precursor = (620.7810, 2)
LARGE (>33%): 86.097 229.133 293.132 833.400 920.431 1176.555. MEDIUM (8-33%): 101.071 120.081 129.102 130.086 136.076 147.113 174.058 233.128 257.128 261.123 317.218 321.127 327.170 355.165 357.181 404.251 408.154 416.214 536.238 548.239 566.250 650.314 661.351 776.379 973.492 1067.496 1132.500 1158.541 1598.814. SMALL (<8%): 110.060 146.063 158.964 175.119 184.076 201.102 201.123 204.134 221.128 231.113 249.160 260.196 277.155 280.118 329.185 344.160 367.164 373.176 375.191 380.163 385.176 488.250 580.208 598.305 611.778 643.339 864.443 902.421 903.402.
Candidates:
1. [+42.0106]-MFSGDEQSGIK, probability 0.85
Elemental formula: C52H81N13O20S
Calculated monoisotopic mass: 1239.5442 Da
Precursor mass error: +2.7 ppm
Bonds covered: 9 of 10
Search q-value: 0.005
Protein match: dolichyl-phosphooligosaccharide-protein glycotransferase (NVIE_025270, A0A060HUN4)
Organism: Nitrososphaera viennensis
Measured neutral mass: 1239.547 Da
Fragment ions: 86.097 immonium L/I; 101.071 immonium Q; 120.081 immonium F; 129.102 y1-H2O; 130.086 y1-NH3; 146.063 a1; 147.113 y1; 174.058 b1; 260.196 y2; 293.132 a2; 317.218 y3; 321.127 b2; 380.163 a3; 404.251 y4; 408.154 b3; 580.208 b5; 611.778 parent-H2O^2+; 643.339 y6-H2O; 661.351 y6; 776.379 y7; 833.400 y8; 902.421 y9-H2O; 903.402 y9-NH3; 920.431 y9; 1067.496 y10

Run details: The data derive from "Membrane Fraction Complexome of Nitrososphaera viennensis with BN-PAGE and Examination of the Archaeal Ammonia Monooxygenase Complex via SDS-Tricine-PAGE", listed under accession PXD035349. Taxon: Nitrososphaera viennensis EN76. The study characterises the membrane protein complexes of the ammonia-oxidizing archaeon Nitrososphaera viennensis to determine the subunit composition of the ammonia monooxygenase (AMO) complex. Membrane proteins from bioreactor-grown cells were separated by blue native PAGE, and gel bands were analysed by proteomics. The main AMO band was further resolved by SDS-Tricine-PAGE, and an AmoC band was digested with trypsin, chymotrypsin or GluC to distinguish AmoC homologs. Experimental condition: strain: EN76; material: membrane fraction; medium: freshwater medium with ammonium chloride and pyruvate; setting: continuous bioreactor culture; extract: n-dodecyl-beta-D-maltoside solubilised membrane proteins, gel bands. Digestion of the proteins employed trypsin. The mass spectrometer used for acquisition was Q Exactive HF. These are deconvoluted peaks, so an ion of higher charge, the precursor included, can appear at its 1+ m/z.